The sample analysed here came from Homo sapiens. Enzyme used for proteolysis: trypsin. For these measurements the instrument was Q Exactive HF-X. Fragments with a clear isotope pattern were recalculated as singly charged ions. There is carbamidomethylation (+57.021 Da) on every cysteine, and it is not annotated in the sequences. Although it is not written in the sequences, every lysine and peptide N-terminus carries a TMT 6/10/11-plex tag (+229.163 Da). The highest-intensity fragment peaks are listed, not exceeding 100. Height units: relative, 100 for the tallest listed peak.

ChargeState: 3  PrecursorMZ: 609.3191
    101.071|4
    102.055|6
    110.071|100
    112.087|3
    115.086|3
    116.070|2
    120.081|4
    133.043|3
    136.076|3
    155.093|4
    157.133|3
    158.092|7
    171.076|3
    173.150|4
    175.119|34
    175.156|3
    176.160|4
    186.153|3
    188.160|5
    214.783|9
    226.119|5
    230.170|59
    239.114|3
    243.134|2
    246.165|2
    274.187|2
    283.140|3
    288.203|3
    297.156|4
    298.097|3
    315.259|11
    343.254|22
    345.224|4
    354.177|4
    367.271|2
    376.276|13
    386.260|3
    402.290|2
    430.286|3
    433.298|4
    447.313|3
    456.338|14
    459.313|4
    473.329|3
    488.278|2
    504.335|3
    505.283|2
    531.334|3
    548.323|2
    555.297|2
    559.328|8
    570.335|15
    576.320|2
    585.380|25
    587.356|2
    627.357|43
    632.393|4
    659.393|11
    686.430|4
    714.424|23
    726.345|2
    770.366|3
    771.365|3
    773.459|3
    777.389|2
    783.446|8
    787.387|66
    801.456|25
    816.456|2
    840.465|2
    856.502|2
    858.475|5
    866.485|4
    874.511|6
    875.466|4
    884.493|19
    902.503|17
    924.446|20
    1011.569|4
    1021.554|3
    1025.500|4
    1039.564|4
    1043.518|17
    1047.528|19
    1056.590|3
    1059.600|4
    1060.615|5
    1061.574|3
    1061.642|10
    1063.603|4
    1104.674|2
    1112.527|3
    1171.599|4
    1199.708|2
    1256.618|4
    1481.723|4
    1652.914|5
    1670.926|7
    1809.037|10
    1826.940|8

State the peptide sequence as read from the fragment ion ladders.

For the precursor at m/z 609.3191 in charge state 3+, the neutral mass is 1824.935 Da.

y ladder from the C-terminus, baseline water + proton = 19.018:
y1 175.119: +156.101 = R
y2 274.187: +99.068 = V
y3 345.224: +71.037 = A
y5 570.335: +225.111 = a gap, perhaps P + Q
y6 627.357: +57.022 = G
y7 787.387: +160.030 = C(+57.02)
y8 924.446: +137.059 = H
y9 1025.500: +101.054 = T
y10 1112.527: +87.027 = S
Mass difference, last y ion to MH+: 713.42 = an open gap

The b ions, taken from the N-terminus, build up from a proton (1.007):
b1 343.254: +342.247 = L/I with the terminal +229.16
b2 456.338: +113.084 = L/I
b3 585.380: +129.042 = E
b4 714.424: +129.044 = E
b5 801.456: +87.032 = S
b6 902.503: +101.047 = T
b7 1039.564: +137.061 = H
b9 1256.618: +217.054 = a gap, perhaps C(+57.02) + G
b11 1481.723: +225.105 = a gap, perhaps P + Q
Going from the last b ion to the whole peptide (MH+ minus water): 326.21 = an open gap

Together the steps give LLEESTHCG[225.105 Da]AVR, with each open stretch written as its mass. L stands for leucine or isoleucine, which have the same mass.

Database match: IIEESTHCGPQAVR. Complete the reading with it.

225.105 = PQ (calculated 225.111)
Total: 1824.936 Da calculated, 1824.935 Da from the precursor.

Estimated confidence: 99%
Assignments:
101.071  Q immonium
102.055  E immonium
110.071  H immonium
112.087  R-NH3 immonium
133.043  C(cam) immonium
158.092  y1-NH3
175.119  y1
226.119  internal PQ
230.170  whole tag
239.114  internal TH
243.134  internal IE
274.187  y2
283.140  internal GPQ
297.156  internal PQA
298.097  internal HC
315.259  a1
343.254  b1
345.224  y3
354.177  internal GPQA
456.338  b2
570.335  y5
585.380  b3
627.357  y6
686.430  a4
714.424  b4
770.366  y7-NH3
773.459  a5
783.446  b5-H2O
787.387  y7
801.456  b5
874.511  a6
884.493  b6-H2O
902.503  b6
924.446  y8
1011.569  a7
1021.554  b7-H2O
1025.500  y9
1039.564  b7
1112.527  y10
1256.618  b9
1481.723  b11